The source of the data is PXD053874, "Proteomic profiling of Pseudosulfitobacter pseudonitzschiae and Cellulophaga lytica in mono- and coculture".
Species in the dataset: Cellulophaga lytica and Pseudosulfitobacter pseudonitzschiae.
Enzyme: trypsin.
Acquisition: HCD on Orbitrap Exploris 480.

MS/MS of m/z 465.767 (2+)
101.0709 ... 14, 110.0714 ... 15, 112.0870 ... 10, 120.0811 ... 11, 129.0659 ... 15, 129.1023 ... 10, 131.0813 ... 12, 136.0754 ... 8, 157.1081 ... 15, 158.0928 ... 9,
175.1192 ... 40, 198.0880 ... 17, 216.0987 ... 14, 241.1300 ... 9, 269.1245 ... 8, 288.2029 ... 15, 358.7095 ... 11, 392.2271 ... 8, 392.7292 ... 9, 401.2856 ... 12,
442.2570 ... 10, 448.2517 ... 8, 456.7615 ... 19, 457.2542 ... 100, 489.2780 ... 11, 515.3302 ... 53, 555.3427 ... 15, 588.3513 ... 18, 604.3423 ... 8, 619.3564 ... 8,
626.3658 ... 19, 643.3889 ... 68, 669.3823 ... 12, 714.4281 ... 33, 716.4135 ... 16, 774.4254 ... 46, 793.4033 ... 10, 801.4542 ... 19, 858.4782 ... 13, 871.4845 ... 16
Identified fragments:
112.0870	immonium R-NH3
157.1081	y1-H2O
158.0928	y1-NH3
175.1192	y1
442.2570	b3
456.7615	prec-H2O++
457.2542	prec-NH3++
489.2780	y4
555.3427	b4
588.3513	y5
669.3823	b5
774.4254	y6
Sequences that fit:
1. RWVINSR | 0.98
PTMs: none
Chemical formula: C41H67N15O10
Matched intensity: 40%
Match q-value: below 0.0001
Species: Cellulophaga lytica
Precursor neutral mass: 929.519 Da
Another precursor seems to contribute: AGSAQNLLR [z=2] - b2 129.0659, b3 216.0987, y2 288.2029, y3 401.2856, y4 515.3302, y5 643.3889, y6 714.4281, y7 801.4542, y8 858.4782